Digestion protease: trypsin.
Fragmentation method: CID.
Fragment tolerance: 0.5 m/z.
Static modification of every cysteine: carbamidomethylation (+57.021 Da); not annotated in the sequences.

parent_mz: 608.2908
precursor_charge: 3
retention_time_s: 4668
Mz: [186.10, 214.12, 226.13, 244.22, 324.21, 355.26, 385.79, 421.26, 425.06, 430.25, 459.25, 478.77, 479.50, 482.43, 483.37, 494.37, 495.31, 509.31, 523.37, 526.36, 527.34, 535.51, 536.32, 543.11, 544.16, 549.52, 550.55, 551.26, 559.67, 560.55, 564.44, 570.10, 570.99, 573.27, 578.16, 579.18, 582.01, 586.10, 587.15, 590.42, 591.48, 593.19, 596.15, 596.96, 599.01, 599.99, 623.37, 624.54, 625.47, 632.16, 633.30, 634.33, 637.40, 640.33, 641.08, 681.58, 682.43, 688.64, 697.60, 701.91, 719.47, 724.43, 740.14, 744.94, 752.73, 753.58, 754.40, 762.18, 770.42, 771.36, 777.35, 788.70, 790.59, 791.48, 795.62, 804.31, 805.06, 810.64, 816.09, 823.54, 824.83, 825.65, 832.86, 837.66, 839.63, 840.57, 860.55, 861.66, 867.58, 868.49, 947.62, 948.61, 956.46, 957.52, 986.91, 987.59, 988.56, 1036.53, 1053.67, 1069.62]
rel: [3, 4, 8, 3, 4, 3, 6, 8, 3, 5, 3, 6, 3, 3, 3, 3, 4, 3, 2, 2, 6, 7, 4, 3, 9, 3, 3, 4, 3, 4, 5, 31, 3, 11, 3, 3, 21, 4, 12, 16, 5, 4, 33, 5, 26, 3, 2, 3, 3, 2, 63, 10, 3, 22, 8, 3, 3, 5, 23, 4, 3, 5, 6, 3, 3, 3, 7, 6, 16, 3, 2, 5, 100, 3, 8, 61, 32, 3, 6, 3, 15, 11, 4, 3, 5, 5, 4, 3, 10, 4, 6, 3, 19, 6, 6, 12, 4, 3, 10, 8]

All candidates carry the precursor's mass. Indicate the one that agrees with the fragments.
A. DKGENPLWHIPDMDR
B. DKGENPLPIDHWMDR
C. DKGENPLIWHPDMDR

C = DKGENPLIWHPDMDR. b and y ions matched to peaks: 18 for A, 16 for B and 25 for C.

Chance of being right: 99%
Matched peaks:
- 421.26: y3 +MDR
- 633.30: y5 +PD
- 770.42: y6 +H
- 956.46: y7 +W
- 1069.62: y8 +I
- 640.33: y10++ +PL
- 697.60: y11++ +N
- 790.59: y13++ +GE
- 570.10: y14+++ +K
- 244.22: b2 +DK
- 430.25: b4 +GE
- 544.16: b5 +N
- 754.40: b7 +PL
- 867.58: b8 +I
- 1053.67: b9 +W
- 596.15: b10++ +H
- 824.83: b14++
- 634.33: y5 M+1
- 771.36: y6 M+1
- 868.49: b8 M+1
- 957.52: y7 M+1